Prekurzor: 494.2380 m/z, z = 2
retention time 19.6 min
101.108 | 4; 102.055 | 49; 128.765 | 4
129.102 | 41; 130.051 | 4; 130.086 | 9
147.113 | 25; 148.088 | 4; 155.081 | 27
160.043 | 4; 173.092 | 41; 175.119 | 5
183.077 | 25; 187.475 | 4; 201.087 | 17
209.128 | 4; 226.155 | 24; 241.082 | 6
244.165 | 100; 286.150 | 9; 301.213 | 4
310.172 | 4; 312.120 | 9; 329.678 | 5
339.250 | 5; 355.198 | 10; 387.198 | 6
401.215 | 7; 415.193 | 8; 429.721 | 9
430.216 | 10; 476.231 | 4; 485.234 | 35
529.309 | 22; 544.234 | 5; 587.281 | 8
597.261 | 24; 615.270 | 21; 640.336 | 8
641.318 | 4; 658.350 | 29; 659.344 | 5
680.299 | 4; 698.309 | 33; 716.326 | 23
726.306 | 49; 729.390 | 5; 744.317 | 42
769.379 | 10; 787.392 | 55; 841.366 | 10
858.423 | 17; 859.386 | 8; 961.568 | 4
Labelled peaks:
y1: 147.113
y2: 244.165
y4: 529.309
y5: 658.350
y5++: 329.678
y6: 787.392
y7: 858.423
y7++: 429.721
b2: 201.087
b5: 615.270
b6: 744.317
b7: 841.366
y1-H2O: 129.102
y1-NH3: 130.086
y2-H2O: 226.155
y3-H2O: 355.198
y5-H2O: 640.336
y5-NH3: 641.318
y6-H2O: 769.379
b2-H2O: 183.077
b3-H2O: 312.120
b5-H2O: 597.261
b6-H2O: 726.306
a1: 102.055
a2: 173.092
a5: 587.281
p-H2O++: 485.234
internal ER: 286.150
internal EER: 415.193
internal EERE: 544.234
imm. K: 101.108
Possible sequences:
* EAEEREPK (prob. 90%)
Monoisotopic mass: 986.4669 Da
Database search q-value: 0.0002
Measured neutral mass: 986.461 Da
Stretches of unproven order: none

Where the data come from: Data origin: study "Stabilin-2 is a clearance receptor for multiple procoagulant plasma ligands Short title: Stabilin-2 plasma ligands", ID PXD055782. The sample was prepared from Homo sapiens. The peptides result from digestion with trypsin. These are HCD spectra acquired on Q Exactive.